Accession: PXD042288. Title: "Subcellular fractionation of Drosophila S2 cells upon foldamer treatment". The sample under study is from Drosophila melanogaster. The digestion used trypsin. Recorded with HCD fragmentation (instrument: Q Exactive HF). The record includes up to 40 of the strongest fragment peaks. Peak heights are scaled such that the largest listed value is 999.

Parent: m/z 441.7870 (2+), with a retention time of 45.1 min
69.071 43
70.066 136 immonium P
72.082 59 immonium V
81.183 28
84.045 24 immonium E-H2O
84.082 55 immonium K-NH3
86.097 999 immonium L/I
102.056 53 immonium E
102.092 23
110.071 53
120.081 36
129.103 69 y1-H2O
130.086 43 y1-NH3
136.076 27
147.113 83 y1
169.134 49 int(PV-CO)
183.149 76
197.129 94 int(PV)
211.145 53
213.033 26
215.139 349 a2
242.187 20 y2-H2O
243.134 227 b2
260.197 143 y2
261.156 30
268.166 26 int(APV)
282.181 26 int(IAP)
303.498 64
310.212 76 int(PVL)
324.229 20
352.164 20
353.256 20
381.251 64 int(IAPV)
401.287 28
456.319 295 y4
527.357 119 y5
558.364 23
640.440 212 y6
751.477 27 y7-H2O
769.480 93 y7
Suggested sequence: IEIAPVLK 99%
Calculated monoisotopic mass: 881.5586 Da
Precursor mass error: +1.0 ppm